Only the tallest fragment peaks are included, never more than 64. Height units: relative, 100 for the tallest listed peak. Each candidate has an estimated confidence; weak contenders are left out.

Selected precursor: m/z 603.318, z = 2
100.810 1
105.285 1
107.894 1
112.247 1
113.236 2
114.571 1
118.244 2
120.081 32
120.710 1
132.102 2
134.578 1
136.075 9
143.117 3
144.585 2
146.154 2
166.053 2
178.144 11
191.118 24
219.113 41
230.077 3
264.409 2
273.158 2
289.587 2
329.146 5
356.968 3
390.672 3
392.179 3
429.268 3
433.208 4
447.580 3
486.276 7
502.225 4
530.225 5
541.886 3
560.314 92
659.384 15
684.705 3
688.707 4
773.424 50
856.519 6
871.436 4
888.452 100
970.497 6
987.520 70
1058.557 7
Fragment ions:
* 132.102 = y1
* 560.314 = y5
* 659.384 = y6
* 773.424 = y7
* 888.452 = y8
* 987.520 = y9
* 1058.557 = y10
* 219.113 = b2
* 433.208 = b4
* 970.497 = y9-NH3
* 530.225 = b5-NH3
* 191.118 = a2
* 230.077 = DN internal
* 329.146 = VDN internal
* 120.081 = imm F
Suggested sequence: FAVDNVGNRTL [very strong, 99%]
Elemental formula: C52H84N16O17
Backbone bonds with an ion: 7 of 10
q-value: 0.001
Observed mass: 1204.621 Da
Order not fixed by the main ion series: G7-T10

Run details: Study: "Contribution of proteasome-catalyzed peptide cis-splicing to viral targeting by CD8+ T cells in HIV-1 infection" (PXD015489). Species of origin: Homo sapiens. Experimental condition: strain: CD4.221 HLA-C*03:03 transfectant; material: B cell line cells; treatment: HIV-1 NL4-3 infection; extract: HLA class I-bound peptides (W6/32 immunoprecipitation). Was there a digestion step? No, the peptides were measured without protease treatment. Run on Orbitrap Fusion Lumos.